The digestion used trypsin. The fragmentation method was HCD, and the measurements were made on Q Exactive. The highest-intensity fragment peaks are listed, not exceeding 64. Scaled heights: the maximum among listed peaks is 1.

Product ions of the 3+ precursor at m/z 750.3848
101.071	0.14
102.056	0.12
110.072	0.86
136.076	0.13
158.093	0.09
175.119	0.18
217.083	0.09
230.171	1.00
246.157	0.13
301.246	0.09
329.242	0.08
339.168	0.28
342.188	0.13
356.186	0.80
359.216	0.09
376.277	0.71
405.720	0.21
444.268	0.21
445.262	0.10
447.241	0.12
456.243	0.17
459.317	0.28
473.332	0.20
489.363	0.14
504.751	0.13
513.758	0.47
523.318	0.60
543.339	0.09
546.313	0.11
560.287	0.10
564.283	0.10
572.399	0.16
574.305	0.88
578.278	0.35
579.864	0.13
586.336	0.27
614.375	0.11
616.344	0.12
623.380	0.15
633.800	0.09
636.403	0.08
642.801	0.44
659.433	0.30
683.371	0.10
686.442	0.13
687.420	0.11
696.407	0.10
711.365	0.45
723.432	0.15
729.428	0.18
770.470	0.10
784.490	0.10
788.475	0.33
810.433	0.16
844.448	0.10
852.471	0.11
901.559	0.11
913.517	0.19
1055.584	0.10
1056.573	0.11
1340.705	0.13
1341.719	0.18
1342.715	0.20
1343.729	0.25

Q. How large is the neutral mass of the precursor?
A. Subtract 1.00728 from the m/z and multiply the result by 3: 2248.133 Da.

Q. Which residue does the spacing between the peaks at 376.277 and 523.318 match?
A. With a residue mass of 147.035, methionine (M) with oxidation matches the gap of 147.041.

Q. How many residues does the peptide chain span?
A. The peptide is 16 residues long.

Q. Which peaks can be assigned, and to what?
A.
y1: 376.277
y2: 523.318
y3: 636.403
y4: 723.432
y5: 852.471
b3: 445.262
b4: 574.305
b5: 711.365
b5²⁺: 356.186
b6: 810.433
b6²⁺: 405.720
b7²⁺: 456.243
b8²⁺: 513.758
b9²⁺: 578.278
b10²⁺: 642.801
y2-CH4SO: 459.317
y3-CH4SO: 572.399
y4-CH4SO: 659.433
y5-CH4SO: 788.475
y6-CH4SO: 901.559
b7-H2O²⁺: 447.241
b8-H2O²⁺: 504.751
b10-H2O²⁺: 633.800
a4: 546.313
a5: 683.371
internal-TD: 217.083
immonium E: 102.056
immonium H: 110.072
whole tag: 230.171

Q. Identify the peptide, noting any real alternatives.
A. [+229.1629]-ASGEHVTDEEIESLM[+15.9949]K[+229.1629]
Certainty: 99%
Probable co-eluting peptide: [+229.1629]-VDVIQEPGLSGR (2+, m/z 749.93): y1 175.119, b2 444.268, b3 543.339, y6 586.336, b6 913.517, y10 1055.584